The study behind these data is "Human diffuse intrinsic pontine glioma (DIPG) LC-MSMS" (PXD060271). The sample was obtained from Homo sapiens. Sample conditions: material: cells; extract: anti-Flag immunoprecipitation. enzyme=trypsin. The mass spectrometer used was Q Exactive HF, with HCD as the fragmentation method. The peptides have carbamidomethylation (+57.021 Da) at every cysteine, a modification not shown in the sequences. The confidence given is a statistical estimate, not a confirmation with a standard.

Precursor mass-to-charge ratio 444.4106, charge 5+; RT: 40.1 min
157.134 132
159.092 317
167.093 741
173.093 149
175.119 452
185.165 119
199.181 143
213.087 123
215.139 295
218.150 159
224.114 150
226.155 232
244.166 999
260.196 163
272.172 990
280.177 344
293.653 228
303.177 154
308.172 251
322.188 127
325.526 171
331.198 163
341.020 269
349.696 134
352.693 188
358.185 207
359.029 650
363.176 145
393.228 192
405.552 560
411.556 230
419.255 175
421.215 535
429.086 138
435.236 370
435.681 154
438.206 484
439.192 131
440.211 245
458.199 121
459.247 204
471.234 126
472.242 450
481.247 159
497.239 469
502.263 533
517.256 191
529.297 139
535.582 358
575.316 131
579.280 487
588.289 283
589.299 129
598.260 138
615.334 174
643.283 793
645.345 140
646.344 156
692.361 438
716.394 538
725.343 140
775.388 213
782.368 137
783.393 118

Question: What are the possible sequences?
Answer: KPDSWDGNREPGPGHEHFR (prob. 99%)

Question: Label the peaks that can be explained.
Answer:
- y1, 175.119
- y2, 322.188
- y3, 459.247
- y4, 588.289
- y5, 725.343
- y5 2+, 363.176
- y6, 782.368
- y7 2+, 440.211
- y9 2+, 517.256
- y13 3+, 497.239
- y14 3+, 535.582
- b2, 226.155
- immonium W, 159.092

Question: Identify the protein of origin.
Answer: pre-mRNA 3' end processing protein WDR33 (WDR33, Q9C0J8), residues 1178 to 1196.

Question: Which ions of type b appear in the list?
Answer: b2.

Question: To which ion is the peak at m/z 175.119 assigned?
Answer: The identity of the m/z 175.119 peak is y1: the last residue (R), charge 1+.